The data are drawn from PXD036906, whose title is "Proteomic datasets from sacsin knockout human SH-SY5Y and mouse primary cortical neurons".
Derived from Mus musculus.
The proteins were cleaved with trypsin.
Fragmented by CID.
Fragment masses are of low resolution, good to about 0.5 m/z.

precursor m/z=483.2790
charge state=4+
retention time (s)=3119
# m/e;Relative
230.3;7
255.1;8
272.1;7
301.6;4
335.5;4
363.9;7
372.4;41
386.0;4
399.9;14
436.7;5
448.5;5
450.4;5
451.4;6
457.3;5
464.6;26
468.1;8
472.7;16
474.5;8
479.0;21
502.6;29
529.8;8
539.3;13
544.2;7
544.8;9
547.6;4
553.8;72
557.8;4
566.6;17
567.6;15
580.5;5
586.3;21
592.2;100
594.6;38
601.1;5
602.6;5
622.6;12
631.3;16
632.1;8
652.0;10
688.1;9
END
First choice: (+229.16)-RVALEEMENK(+229.16)PR - 0.99
Mods: a TMT 6/10/11-plex tag on the N-terminus and a TMT 6/10/11-plex tag on K10
Intensity explained: 52%
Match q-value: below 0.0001
Source protein: E3 ubiquitin-protein ligase UBR4 (Ubr4, A2AN08)
Protein positions: 4858-4869
Order taken from the database: R1-A3, N9-K10, P11-R12
Peak annotations:
b10 3+ 553.8
y4 2+ or y7-H2O 3+ 372.4
b8 2+ 594.6
y6 2+ 502.6
b6 2+ 464.6
parent-H2O 4+ 479.0
y7 2+ 566.6
y8 2+ 631.3
b5 2+ 399.9
b3-NH3 539.3
y9 2+ 688.1
b7 2+ 529.8
y2 272.1
a2 457.3